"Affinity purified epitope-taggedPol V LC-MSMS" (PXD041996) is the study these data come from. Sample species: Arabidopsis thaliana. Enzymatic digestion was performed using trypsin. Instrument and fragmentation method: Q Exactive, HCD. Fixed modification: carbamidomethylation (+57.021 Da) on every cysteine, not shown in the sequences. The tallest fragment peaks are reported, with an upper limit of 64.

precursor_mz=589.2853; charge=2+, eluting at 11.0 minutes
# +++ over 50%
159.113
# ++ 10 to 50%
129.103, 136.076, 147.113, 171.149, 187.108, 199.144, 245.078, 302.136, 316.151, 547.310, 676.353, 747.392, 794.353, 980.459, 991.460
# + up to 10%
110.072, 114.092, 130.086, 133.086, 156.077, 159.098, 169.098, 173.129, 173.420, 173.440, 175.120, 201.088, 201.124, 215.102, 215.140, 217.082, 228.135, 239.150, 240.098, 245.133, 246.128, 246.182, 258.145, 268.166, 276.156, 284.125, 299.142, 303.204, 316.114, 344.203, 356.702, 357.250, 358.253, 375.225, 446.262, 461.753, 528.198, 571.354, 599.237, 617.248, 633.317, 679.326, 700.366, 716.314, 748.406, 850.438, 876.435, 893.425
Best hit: SVDEAETAVEK
Certainty: secure, 99%
Chemical formula: C48H80N12O22 | Monoisotopic mass: 1176.5510 Da | Explained intensity: 55% | Bonds covered: 9 of 10 | Observed mass: 1176.556 Da | Termini: one end was not made by the enzyme
Matched peaks: 159.113 [a2], 991.460 [y9], 187.108 [b2], 747.392 [y7], 129.103 [y1-H2O], 302.136 [b3], 547.310 [y5], 147.113 [y1], 245.078 [internal DE], 676.353 [y6], 276.156 [y2], 876.435 [y8], 375.225 [y3], 217.082 [internal DE-CO], 258.145 [y2-H2O], 446.262 [y4], 130.086 [y1-NH3], 201.088 [internal EA], 316.114 [internal DEA], 284.125 [b3-H2O], 169.098 [b2-H2O], 215.102 [internal VD]